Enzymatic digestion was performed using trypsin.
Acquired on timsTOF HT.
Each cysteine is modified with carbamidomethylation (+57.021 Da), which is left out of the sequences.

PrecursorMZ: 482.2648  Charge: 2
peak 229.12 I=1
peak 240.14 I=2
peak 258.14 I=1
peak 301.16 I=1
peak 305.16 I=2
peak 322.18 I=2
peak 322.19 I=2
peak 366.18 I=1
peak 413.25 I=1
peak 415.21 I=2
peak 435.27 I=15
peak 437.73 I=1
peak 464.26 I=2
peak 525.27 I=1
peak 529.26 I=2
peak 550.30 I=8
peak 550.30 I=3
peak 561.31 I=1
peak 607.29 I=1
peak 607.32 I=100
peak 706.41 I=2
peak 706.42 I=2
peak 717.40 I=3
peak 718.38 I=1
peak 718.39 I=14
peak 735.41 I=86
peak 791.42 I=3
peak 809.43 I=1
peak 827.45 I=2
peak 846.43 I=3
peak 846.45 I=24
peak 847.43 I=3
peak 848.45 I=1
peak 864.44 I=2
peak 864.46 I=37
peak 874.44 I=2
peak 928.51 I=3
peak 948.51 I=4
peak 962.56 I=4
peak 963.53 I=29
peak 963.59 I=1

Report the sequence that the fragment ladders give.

The precursor at m/z 482.2648 with charge 2+ has a neutral mass of 962.515 Da.

y series from the C-terminal end, starting value H2O + H+ (19.018):
y2 322.19: +303.17 = maybe F + R; order not shown
y3 435.27: +113.08 = L/I
y4 550.30: +115.03 = D
y5 607.32: +57.02 = G
y6 735.41: +128.09 = K
y7 864.46: +129.05 = E
Last y ion to MH+: 99.06 = V

b series read N-terminus first; origin at a proton (1.007):
b2 229.12: +228.11 = maybe D + L/I, or E + V, or M + P; order not shown
b 529.26: +300.14 = maybe H + Y, or N + W; order not shown
Subtract the last b ion from the whole peptide (MH+, less water): 416.25 = a stretch of undetermined residues

Result: VEKGDL{303.17}, incomplete where a mass is shown. Each L may be isoleucine.

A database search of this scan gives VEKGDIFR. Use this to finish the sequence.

FR weighs 303.170, for the gap of 303.17.
Peptide mass: 962.519 Da (calculated).

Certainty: secure, 99%
Fragment ions:
y2: 322.19
y3: 435.27
y4: 550.30
y5: 607.32
y6: 735.41
y7: 864.46
b2: 229.12
b5: 529.26
y2-NH3: 305.16
y6-H2O: 717.40
y6-NH3: 718.39
y7-H2O: 846.45
y7-NH3: 847.43
prec: 963.53
int(EK): 258.14